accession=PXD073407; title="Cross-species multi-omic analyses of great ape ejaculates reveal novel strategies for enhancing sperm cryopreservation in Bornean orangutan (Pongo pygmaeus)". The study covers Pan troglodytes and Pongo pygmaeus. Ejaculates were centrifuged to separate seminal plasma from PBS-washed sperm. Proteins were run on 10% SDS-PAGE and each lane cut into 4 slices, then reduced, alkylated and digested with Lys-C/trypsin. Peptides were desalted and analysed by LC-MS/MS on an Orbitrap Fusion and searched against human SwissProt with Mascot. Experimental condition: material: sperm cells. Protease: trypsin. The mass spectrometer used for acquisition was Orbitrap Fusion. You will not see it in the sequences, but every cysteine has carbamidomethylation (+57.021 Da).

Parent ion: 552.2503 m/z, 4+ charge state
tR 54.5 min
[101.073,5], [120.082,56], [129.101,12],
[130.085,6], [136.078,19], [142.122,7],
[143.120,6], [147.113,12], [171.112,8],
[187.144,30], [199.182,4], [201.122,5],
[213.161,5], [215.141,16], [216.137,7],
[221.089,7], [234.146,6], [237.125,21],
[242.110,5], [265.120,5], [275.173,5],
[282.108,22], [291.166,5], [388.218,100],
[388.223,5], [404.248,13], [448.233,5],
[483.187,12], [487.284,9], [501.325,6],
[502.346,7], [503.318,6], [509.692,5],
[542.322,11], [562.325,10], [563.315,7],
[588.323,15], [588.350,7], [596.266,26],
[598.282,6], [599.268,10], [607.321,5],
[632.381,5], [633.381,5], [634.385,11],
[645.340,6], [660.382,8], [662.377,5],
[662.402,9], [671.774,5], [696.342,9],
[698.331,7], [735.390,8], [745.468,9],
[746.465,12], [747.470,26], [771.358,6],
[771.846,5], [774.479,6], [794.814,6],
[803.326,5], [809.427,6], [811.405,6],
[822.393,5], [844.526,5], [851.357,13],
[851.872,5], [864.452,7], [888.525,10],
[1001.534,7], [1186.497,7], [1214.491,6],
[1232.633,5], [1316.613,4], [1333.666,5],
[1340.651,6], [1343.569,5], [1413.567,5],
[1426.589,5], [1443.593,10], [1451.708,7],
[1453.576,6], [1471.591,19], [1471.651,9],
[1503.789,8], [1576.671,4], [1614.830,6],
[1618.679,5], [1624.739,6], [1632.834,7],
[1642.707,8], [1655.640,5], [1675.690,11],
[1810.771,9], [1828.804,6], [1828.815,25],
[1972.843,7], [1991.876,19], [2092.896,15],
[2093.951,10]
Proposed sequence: no reliable match
Neutral mass: 2204.972 Da